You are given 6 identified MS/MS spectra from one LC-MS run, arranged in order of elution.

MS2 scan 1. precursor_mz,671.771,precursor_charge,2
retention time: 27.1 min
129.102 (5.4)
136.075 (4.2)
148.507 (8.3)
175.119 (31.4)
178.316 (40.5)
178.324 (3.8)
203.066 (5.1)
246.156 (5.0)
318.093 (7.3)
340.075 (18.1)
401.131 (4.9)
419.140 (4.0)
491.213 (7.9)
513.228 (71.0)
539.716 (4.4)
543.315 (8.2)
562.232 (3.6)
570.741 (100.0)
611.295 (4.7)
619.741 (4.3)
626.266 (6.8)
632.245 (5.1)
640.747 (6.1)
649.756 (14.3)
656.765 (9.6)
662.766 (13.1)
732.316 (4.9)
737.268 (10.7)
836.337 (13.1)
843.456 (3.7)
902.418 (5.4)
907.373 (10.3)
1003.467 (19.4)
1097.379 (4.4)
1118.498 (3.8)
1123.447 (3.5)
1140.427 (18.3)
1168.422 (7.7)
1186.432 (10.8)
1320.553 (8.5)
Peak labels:
y(1)+: 175.12
y(8)+: 1003.47
a(10)+: 1140.43
b(3)+: 340.08
precursor-H2O++: 662.77
b(10)+: 1168.42
y(7)+: 902.42
y(2)+: 246.16
y(5)+: 732.32
b(9)+: 1097.38
y(10)-NH3++: 619.74
immonium Y: 136.08
y(9)+: 1118.50
Likeliest peptide: SDDTAVYYC[+57.0215]AR and a sodium ion in place of a proton (+21.982 Da), position not fixed by the fragments (90%)

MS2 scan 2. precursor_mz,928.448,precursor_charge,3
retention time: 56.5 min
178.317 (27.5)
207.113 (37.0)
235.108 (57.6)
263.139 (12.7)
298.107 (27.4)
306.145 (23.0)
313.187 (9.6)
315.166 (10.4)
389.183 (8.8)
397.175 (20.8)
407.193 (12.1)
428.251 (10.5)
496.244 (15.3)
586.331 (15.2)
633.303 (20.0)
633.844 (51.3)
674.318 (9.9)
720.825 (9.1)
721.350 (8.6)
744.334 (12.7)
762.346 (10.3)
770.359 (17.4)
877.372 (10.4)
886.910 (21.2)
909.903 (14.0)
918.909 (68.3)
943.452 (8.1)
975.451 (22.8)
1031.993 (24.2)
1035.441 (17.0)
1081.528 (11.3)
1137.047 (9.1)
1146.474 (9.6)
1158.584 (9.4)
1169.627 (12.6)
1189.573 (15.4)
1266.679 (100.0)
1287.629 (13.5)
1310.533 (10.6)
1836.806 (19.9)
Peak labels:
y(16)++: 918.91
b(2)+: 235.11
a(2)+: 207.11
y(2)+: 298.11
y(18)++: 1031.99
b(3)+: 306.15
y(17)++: 975.45
y(16)-CH4SO++: 886.91
y(3)+: 397.18
y(5)+: 633.30
y(16)+: 1836.81
y(9)+: 1035.44
y(4)+: 496.24
y(16)-H2O++: 909.90
y(6)-H2O+: 744.33
b(4)+: 407.19
y(19)++: 1081.53
y(11)+: 1310.53
internal-SQVL: 428.25
internal-SQV: 315.17
y(7)+: 877.37
y(6)+: 762.35
internal-PSKDVM[+15.9949]: 674.32
internal-PSK: 313.19
y(10)-NH3+: 1146.47
y(20)-NH3++: 1137.05
b(4)-H2O+: 389.18
b(7)+: 721.35
y(17)-CH4SO++: 943.45
Likeliest peptide: YAATSQVLLPSKDVM[+15.9949]QGTDEHVVC[+47.9847]K (90%)

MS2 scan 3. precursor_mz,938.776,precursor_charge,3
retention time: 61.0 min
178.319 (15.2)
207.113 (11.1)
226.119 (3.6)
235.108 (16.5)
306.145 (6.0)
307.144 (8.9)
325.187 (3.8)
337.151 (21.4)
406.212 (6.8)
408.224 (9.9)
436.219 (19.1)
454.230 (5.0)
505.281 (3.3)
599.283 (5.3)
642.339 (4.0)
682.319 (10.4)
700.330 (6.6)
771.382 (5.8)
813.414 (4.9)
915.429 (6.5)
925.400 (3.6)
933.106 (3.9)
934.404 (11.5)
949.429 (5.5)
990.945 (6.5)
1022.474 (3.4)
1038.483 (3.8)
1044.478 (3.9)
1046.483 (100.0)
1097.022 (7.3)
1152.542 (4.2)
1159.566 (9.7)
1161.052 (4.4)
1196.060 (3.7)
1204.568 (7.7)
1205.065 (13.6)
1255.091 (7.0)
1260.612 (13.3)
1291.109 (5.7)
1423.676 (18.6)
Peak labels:
b(2)+: 235.11
b(22)++: 1205.07
y(16)++: 934.40
a(2)+: 207.11
y(2)+: 307.14
y(21)++: 1204.57
y(19)++: 1097.02
y(22)++: 1255.09
y(3)+: 406.21
y(17)++: 990.95
b(3)+: 306.15
y(6)+: 771.38
y(20)++: 1161.05
y(20)-NH3++: 1152.54
y(5)+: 642.34
precursor-NH3+++: 933.11
y(9)+: 1044.48
y(18)-H2O++: 1038.48
b(22)-H2O++: 1196.06
y(16)-H2O++: 925.40
b(19)++: 1022.47
y(4)+: 505.28
Likeliest peptide: YAATSQVLLPSKDVMQGTDEHVVC[+57.0215]K with a calcium ion in place of two protons (+37.947 Da); the site is not settled (90%)

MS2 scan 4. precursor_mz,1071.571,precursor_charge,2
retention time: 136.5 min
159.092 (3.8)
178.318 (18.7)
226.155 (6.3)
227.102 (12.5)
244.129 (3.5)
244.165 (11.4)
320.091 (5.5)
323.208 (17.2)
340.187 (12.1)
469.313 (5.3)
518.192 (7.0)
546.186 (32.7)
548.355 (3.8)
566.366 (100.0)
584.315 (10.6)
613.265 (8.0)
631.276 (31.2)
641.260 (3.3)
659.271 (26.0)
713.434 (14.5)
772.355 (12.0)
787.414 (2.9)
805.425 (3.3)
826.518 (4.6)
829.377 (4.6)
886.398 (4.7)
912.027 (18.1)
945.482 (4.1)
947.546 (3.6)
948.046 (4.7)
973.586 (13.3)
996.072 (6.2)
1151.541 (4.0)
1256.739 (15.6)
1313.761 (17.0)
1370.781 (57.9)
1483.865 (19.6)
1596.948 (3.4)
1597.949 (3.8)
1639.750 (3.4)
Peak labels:
y(5)+: 566.37
y(13)+: 1370.78
b(5)+: 546.19
a(6)+: 631.28
b(6)+: 659.27
y(14)+: 1483.87
y(17)++: 912.03
internal-PPK: 323.21
y(12)+: 1313.76
y(11)+: 1256.74
y(6)+: 713.43
y(8)+: 973.59
internal-PE: 227.10
internal-PEL: 340.19
b(7)+: 772.36
y(2)+: 244.17
a(5)+: 518.19
y(2)-H2O+: 226.16
y(19)++: 996.07
b(3)+: 320.09
y(4)+: 469.31
b(9)+: 886.40
y(18)++ isotope: 948.05
b(8)+: 829.38
y(7)+: 826.52
b(12)-H2O+: 1151.54
y(15)+ isotope: 1597.95
y(18)++: 947.55
y(15)+: 1596.95
b(6)-H2O+: 641.26
Likeliest peptide: C[+47.9847]PAPELLGGPSVFLFPPKPK (90%)

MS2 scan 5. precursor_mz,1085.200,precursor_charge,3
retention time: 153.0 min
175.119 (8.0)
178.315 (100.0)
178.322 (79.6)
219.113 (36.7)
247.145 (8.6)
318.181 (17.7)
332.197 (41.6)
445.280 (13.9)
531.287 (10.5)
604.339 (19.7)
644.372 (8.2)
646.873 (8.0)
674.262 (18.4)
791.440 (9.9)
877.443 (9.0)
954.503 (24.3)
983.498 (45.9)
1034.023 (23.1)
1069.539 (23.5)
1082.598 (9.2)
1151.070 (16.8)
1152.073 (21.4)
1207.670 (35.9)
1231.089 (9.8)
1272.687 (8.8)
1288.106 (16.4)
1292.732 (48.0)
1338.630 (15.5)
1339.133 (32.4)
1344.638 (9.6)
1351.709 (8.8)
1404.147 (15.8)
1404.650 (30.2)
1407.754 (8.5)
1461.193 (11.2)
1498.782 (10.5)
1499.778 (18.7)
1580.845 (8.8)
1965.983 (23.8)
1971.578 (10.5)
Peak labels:
y(10)+: 1292.73
y(17)++: 983.50
b(3)+: 332.20
b(2)+: 219.11
y(23)++ isotope: 1339.13
y(24)++ isotope: 1404.65
y(7)+: 954.50
y(17)+: 1965.98
y(19)++: 1069.54
y(18)++: 1034.02
y(20)++: 1151.07
y(22)++: 1288.11
y(24)++: 1404.15
y(23)++: 1338.63
b(4)+: 445.28
y(4)+: 531.29
y(6)+: 791.44
y(8)+: 1082.60
y(11)+: 1407.75
y(5)+: 644.37
y(10)++: 646.87
y(1)+: 175.12
Likeliest peptide: FALLMTNC[+57.0215]YATPSSN[+0.9840]ATDPLKYFIIQDR at M+2 (90%)

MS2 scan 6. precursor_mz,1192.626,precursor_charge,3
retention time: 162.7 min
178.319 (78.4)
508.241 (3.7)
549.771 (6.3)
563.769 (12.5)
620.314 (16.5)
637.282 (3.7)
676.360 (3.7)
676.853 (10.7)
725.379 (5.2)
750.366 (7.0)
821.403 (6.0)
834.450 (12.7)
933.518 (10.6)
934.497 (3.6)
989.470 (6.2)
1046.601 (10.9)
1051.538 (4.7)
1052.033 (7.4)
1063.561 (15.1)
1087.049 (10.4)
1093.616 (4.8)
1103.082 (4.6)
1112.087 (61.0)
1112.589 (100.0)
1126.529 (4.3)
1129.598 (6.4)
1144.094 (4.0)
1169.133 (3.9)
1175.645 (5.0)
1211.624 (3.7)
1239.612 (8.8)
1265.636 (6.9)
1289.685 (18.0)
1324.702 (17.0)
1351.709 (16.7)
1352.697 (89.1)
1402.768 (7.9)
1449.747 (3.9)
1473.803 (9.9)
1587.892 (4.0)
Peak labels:
y(20)++ isotope: 1112.59
b(12)+: 1352.70
y(20)++: 1112.09
y(11)+: 1289.69
a(12)+: 1324.70
y(5)+: 620.31
y(19)++: 1063.56
y(7)+: 834.45
b(10)++: 563.77
y(9)+: 1046.60
b(12)++: 676.85
y(8)+: 933.52
b(20)++: 1087.05
y(13)+: 1473.80
b(11)+: 1239.61
y(12)+: 1402.77
b(19)++ isotope: 1052.03
b(9)+: 989.47
b(13)++: 725.38
y(10)+: 1175.65
b(19)++: 1051.54
y(20)-H2O++: 1103.08
b(10)+: 1126.53
b(13)+: 1449.75
internal-PPPSE: 508.24
internal-PPPSEE: 637.28
a(11)+: 1211.62
Likeliest peptide: SGN[+0.9840]TFRPEVHLLPPPSEELALNELVTLTC[+57.0215]LAR at M+1 (90%)

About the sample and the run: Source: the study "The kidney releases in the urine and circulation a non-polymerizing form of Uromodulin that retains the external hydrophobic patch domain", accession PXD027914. The sample comes from Homo sapiens. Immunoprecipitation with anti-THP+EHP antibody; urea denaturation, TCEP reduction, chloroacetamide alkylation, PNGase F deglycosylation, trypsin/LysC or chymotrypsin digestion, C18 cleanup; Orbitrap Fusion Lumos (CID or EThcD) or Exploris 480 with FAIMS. Conditions of this sample: method: Orbitrap Fusion Lumos, trypsin digest, EThcD. Protease for the digest: trypsin. MS/MS fragmentation: HCD.